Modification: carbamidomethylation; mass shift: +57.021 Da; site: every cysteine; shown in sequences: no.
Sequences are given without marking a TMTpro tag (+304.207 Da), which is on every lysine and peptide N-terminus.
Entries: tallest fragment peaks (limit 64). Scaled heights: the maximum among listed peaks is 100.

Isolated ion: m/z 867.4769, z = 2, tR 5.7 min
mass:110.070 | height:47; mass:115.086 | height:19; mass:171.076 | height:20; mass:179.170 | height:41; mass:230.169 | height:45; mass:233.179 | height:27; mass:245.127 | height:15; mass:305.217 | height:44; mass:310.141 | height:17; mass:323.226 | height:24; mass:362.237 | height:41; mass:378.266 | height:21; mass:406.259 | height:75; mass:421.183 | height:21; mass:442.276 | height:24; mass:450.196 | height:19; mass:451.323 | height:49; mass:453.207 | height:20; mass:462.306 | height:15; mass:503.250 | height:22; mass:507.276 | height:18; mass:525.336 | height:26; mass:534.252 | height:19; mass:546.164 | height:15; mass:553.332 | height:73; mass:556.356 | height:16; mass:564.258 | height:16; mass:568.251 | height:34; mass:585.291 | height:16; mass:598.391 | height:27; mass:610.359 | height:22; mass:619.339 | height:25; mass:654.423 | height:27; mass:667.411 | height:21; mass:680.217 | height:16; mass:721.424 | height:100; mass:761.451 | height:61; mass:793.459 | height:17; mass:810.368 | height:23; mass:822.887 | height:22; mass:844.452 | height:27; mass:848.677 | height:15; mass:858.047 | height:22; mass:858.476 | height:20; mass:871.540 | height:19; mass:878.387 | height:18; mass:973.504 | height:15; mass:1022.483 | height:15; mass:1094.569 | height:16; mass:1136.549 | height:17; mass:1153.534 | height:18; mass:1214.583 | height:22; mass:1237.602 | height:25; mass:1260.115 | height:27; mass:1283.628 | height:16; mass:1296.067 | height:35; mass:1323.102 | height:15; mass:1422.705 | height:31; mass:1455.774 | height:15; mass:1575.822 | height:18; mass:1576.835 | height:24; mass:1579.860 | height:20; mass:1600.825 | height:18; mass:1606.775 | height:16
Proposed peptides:
#1 TFPAHDYFK, 0.99
Modified residues: only the fixed ones | Calculated monoisotopic mass: 1732.9434 Da | Intensity explained: 37% | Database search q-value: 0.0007 | Precursor neutral mass: 1732.939 Da | Residues the ladder does not order: P3-A4
Marked peaks:
451.32: y1
598.39: y2
761.45: y3
507.28: y5²⁺
406.26: b1
553.33: b2
721.42: b4
858.48: b5
973.50: b6
1136.55: b7
1283.63: b8
378.27: a1
525.34: a2
421.18: internal-PAHD
110.07: imm. H
305.22: intact tag

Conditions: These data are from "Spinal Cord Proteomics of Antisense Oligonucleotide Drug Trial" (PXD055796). The sample material stems from Homo sapiens. Experimental condition: run type: fraction series; material: spinal cord tissue; extract: high-pH reversed-phase peptide fraction; fraction: 06. The peptides result from digestion with trypsin. Mass spectrometer: Orbitrap Astral. Fragmentation method: HCD.